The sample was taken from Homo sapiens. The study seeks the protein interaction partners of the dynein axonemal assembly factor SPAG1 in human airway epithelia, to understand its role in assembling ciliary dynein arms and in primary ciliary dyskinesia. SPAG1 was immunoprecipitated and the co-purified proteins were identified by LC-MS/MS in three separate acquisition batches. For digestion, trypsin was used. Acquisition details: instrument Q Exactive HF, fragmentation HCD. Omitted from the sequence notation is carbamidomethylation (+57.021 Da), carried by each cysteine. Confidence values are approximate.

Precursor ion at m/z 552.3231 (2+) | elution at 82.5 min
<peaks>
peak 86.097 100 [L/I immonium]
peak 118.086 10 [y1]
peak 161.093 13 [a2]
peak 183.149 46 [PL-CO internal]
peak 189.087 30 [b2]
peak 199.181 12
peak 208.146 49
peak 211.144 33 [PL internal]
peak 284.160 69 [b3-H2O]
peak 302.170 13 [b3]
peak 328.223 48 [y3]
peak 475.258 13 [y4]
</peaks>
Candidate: STLIITM[Oxidation]PLV
Estimated confidence: 99%
Alternative assignments: none found
Elemental formula: C50H90N10O15S; Calculated monoisotopic mass: 1102.6308 Da; Precursor error: +0.8 ppm; Explained intensity: 86%; Neutral mass: 1102.632 Da; Order not fixed by the main ion series: S1-T2, I4-T6, P8-L9